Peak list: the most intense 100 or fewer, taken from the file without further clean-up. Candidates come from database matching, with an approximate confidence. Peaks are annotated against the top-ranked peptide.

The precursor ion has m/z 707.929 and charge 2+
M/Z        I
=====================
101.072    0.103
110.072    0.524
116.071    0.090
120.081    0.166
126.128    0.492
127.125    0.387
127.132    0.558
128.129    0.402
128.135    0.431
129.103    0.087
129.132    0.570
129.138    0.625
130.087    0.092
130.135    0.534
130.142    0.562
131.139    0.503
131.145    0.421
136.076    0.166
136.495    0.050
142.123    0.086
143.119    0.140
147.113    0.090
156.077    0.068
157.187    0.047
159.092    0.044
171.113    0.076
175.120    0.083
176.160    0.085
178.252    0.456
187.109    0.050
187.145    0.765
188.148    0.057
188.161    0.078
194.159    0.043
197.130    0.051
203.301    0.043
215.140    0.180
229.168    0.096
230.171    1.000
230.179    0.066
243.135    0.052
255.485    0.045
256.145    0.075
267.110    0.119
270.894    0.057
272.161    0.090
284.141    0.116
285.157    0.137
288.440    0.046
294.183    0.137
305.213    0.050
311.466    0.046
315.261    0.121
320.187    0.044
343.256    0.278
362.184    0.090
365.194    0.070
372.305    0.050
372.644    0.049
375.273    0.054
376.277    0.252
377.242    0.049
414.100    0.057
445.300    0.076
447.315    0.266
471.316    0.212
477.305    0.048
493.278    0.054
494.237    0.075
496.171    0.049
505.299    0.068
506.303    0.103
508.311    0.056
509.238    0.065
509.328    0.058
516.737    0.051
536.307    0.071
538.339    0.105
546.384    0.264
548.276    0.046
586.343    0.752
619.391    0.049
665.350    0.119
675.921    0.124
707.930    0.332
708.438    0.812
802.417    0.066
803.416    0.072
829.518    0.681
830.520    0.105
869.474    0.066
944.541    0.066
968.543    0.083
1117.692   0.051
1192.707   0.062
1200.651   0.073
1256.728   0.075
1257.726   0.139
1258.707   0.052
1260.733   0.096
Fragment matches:
m/z 376.277: y1 +K[+229.1629]
m/z 447.315: y2 +A
m/z 546.384: y3 +V
m/z 829.518: y5 +PW
m/z 944.541: y6 +D
m/z 343.256: b1 +[+229.1629]-L
m/z 471.316: b2 +Q
m/z 586.343: b3 +D
m/z 869.474: b5 +PW
m/z 968.543: b6 +V
m/z 315.261: a1
m/z 707.930: precursor^2
m/z 101.072: Q immonium
m/z 159.092: W immonium
m/z 230.171: intact tag
m/z 126.128: reporter
m/z 127.125: reporter
m/z 127.132: reporter
m/z 128.129: reporter
m/z 128.135: reporter
m/z 129.132: reporter
m/z 129.138: reporter
m/z 130.135: reporter
m/z 130.142: reporter
m/z 131.139: reporter
m/z 131.145: reporter
m/z 830.520: y5 iso1
Possible sequences: {"[+229.1629]-LQDPWVAK[+229.1629]": "high, 99%"}
Modified residues: a TMT 6/10/11-plex tag on the N-terminus and a TMT 6/10/11-plex tag on K8; Molecular formula: C61[13C]8H109N13[15N]2O16; Calculated mass: 1413.8386 Da; Explained intensity: 56%; Bonds covered: 6 of 7; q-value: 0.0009; Source protein: Alanine racemase (Dhaf_4842, B8FZ85); Protein's organism: Desulfitobacterium hafniense; Stretches of unproven order: P4-W5

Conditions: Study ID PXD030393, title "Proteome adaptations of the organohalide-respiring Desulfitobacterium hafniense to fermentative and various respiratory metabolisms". The sample is from Desulfitobacterium hafniense DCB-2. Sample conditions: strain: DCB-2; material: cells; extract: OFF-Gel peptide fraction; fraction: 05. enzyme=trypsin. Instrument: Orbitrap Fusion Lumos, HCD.